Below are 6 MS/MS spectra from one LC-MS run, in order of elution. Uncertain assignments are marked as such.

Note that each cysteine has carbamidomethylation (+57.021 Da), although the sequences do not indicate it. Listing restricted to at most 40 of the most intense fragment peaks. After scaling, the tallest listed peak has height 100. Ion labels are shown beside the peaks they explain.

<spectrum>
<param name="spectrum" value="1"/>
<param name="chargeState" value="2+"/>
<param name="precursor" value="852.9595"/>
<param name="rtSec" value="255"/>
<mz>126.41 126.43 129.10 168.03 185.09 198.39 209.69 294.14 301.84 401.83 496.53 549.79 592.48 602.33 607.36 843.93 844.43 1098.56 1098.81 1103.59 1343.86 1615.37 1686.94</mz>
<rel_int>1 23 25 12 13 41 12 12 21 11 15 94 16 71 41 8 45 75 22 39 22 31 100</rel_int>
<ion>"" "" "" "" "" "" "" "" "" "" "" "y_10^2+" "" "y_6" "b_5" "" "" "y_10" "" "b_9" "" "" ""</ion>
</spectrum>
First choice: IKHIDNRPEPTATGR (60%) / anything else (40%)

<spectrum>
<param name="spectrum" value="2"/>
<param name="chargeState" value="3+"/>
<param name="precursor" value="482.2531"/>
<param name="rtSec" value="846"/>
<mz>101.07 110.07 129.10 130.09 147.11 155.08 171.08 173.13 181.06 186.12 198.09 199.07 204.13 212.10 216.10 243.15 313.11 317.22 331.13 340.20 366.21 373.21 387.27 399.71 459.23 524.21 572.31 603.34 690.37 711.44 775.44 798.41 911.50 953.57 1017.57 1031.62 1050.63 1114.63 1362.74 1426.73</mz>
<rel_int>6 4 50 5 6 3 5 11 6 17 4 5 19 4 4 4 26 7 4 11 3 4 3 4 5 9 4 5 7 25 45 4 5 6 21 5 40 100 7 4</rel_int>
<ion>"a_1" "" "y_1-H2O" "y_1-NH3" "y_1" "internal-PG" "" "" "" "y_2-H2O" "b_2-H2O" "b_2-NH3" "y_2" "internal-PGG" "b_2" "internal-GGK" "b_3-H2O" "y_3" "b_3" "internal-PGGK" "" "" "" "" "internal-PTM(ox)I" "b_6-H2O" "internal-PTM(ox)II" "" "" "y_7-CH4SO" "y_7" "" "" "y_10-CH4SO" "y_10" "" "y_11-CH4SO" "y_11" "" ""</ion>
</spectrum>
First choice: QSDPGGKPTM(ox)IIGK (99%)
PTMs: oxidation on M10
Precursor error: -1.2 ppm
Bonds covered: 7 of 13
Stretches of unproven order: Q1-S2, G5-K7, P8-I11

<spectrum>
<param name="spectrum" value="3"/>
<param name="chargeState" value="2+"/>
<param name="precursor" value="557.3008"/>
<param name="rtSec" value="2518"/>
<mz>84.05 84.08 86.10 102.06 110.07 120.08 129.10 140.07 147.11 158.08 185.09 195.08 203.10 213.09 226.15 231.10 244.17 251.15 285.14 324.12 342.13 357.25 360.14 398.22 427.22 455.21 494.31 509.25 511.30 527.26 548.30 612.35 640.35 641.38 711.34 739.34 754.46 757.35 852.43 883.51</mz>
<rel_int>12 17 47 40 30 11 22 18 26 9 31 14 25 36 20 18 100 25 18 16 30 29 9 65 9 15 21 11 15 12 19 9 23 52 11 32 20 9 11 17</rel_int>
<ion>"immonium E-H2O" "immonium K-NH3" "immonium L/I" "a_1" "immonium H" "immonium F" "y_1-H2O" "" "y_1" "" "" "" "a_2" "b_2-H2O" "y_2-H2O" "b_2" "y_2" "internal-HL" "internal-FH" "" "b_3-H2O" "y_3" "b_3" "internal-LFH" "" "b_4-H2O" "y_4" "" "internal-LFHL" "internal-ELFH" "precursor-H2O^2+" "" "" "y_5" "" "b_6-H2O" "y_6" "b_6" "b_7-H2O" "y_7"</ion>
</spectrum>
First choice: ETELFHLPK (99%)
PTMs: none
Precursor error: +0.4 ppm
Bonds covered: 7 of 8
Species: Sordaria macrospora
Stretches of unproven order: E1-T2

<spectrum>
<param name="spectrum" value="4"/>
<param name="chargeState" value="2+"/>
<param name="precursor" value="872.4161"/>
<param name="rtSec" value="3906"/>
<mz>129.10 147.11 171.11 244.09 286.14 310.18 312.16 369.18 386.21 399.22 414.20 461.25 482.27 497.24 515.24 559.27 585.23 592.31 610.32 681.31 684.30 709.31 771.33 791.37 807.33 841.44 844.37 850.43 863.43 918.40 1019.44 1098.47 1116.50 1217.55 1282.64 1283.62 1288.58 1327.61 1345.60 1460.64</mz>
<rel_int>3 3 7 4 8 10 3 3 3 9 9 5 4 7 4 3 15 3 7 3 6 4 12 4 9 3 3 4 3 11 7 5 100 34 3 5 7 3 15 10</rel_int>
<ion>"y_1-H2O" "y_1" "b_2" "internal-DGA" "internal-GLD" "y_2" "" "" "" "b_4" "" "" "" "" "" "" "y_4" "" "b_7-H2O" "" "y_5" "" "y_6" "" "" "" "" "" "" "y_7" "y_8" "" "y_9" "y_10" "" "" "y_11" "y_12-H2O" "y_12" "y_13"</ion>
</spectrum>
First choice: LGLDGATPTFSVCDYK (99%)
PTMs: only the fixed ones
Precursor error: -0.5 ppm
Bonds covered: 13 of 15
Species: Sordaria macrospora
Stretches of unproven order: L1-G2, C13-D14

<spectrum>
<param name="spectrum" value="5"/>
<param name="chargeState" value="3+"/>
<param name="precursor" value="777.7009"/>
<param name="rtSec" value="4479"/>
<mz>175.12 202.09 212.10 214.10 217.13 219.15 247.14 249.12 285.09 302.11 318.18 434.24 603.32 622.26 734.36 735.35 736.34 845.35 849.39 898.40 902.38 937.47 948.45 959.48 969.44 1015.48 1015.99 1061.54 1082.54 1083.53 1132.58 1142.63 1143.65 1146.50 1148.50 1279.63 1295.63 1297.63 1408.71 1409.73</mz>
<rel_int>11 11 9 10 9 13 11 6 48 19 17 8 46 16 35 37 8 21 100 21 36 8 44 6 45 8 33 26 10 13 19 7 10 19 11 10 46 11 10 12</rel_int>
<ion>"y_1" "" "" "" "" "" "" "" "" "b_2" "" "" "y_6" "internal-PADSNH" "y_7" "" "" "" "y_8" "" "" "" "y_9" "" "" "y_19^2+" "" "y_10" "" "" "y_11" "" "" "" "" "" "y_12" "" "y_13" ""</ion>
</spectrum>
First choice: WDPADSNHLYALVDMGSNGIR (99%)
PTMs: none
Precursor error: +2.5 ppm
Bonds covered: 10 of 20
Species: Sordaria macrospora
Stretches of unproven order: W1-D2, P3-H8, G16-I20

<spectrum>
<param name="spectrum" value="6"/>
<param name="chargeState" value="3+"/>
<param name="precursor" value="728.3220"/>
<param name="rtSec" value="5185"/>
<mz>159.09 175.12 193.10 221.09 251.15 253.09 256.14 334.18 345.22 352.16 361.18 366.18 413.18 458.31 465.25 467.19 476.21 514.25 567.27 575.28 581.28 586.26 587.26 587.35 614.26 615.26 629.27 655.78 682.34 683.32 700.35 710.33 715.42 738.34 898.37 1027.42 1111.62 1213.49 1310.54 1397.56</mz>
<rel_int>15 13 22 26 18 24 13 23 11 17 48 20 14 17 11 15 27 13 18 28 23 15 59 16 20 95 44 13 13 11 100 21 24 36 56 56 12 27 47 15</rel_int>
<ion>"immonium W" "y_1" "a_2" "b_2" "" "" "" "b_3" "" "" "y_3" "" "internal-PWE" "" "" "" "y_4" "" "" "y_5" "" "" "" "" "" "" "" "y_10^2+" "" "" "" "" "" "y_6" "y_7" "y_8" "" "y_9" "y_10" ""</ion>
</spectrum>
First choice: GYLAFYASPWECYVDGER (99%)
PTMs: only the fixed ones
Precursor error: -1.1 ppm
Bonds covered: 11 of 17
Species: Sordaria macrospora
Stretches of unproven order: G1-Y2, A4-S8, G16-E17

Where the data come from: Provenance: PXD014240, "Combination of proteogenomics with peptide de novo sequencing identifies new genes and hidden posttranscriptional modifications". Organism: Sordaria macrospora. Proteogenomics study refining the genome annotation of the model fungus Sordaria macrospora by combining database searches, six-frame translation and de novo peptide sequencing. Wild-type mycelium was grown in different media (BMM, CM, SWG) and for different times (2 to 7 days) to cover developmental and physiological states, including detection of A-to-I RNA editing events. The sample: strain: R19027 (wild type); genotype: wild type; genome: PRJNA391581; material: mycelium; time: 7 days; medium: BMM liquid medium; method: trypsin digestion, pH 8. Peptides were generated by digestion with trypsin.